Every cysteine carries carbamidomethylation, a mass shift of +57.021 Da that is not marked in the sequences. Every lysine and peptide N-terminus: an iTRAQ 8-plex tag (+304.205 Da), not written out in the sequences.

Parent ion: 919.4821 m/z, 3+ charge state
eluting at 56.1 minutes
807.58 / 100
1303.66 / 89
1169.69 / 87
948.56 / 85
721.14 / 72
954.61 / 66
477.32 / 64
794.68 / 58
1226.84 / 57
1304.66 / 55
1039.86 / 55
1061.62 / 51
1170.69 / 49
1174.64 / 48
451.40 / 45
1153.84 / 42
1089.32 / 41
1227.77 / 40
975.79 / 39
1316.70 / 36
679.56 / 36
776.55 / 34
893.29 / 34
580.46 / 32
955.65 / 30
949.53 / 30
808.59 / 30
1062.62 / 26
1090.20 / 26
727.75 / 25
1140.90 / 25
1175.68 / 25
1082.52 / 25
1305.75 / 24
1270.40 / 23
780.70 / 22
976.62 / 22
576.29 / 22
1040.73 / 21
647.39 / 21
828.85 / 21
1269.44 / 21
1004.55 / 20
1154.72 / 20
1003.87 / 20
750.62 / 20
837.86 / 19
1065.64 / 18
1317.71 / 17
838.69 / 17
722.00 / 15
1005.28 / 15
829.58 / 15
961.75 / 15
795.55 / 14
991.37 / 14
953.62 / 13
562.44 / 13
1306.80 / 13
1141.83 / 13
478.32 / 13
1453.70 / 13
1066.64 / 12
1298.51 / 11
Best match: GDVAEGDLIEHFSQFGAVEK (99%)
PTMs: only the fixed ones | Molecular formula: C109[13C]14H190N30[15N]2O39 | Precursor mass error: -1.2 ppm | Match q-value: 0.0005 | Order taken from the database: G1-D2, V3-A4, G6-D7
Annotated peaks: y1 = 451.40; b2 = 477.32; b2 isotope = 478.32; y2-H2O = 562.44; y2 = 580.46; b4 = 647.39; y3 = 679.56; b11(2+) = 721.14; y10(2+) or y17(3+) = 727.75; y4 = 750.62; b5 = 776.55; b12(2+) = 794.68; y5 = 807.58; y5 isotope = 808.59; b13(2+) = 837.86; b7 = 948.56; b7 isotope = 949.53; y14-H2O(2+) = 953.62; y6 = 954.61; y6 isotope = 955.65; b15(2+) = 975.79; y15(2+) = 991.37; b17(2+) = 1039.86; b8 = 1061.62; b8 isotope = 1062.62; y7-NH3 = 1065.64; y7-NH3 isotope = 1066.64; b18(2+) = 1089.32; y18(2+) = 1140.90; b19(2+) = 1153.84; y8 = 1169.69; y8 isotope = 1170.69; b9 = 1174.64; b9 isotope = 1175.68; b10 = 1303.66; b10 isotope = 1304.66; y9 = 1316.70; y9 isotope = 1317.71; y10 = 1453.70

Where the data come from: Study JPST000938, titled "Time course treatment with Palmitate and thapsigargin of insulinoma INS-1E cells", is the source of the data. organism=Rattus rattus. Experimental condition: material: INS-1E insulinoma cells; strain: INS-1E. Peptides were produced with trypsin as the protease. Acquisition: CID on LTQ Orbitrap Velos. MS2 resolution: low (0.5 m/z tolerance).